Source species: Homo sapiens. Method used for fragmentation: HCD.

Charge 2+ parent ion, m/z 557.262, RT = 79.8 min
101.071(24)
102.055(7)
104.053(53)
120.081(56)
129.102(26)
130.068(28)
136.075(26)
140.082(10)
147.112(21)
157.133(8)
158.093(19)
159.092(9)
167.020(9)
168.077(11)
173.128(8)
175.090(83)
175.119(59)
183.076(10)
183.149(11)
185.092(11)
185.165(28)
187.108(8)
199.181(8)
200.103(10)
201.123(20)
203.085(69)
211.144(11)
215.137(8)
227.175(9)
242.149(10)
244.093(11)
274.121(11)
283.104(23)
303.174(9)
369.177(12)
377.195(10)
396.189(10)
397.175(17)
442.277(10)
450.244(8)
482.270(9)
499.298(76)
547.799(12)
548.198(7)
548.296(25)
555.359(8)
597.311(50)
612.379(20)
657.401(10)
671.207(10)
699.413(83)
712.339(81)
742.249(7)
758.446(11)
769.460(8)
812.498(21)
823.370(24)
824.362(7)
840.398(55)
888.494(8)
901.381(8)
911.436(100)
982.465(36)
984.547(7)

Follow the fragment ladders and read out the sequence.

The neutral mass of the precursor (m/z 557.262, 2+) is 1112.509 Da.

From the C-terminus, the y series, with water plus one proton (19.018) as its origin:
y1 175.119: +156.101 = R
y2 303.174: +128.055 = Q
y3 450.244: +147.070 = F
y4 597.311: +147.067 = F
y5 712.339: +115.028 = D
y6 840.398: +128.059 = Q
y7 911.436: +71.038 = A
y8 982.465: +71.029 = A
Delta (MH+ - last y): 131.05 = M

Take a proton (1.007) as the start and read the b series from the N-terminus:
b2 203.085: +202.078 = a gap that may be A + M, or D + S, or T + T (this step gives no order)
b3 274.121: +71.036 = A

Match: MAAQDFFQR, calculated mass 1112.507 Da.

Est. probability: 99%
Peaks accounted for: {"y7": 911.436, "a2": 175.090, "y5": 712.339, "b2": 203.085, "y1": 175.119, "immonium F": 120.081, "y6": 840.398, "immonium M": 104.053, "y4": 597.311, "y8": 982.465, "y6-NH3": 823.370, "immonium Q": 101.071, "y1-NH3": 158.093, "internal-QD": 244.093, "b3": 274.121, "internal-AQ": 200.103, "y2": 303.174, "y3": 450.244}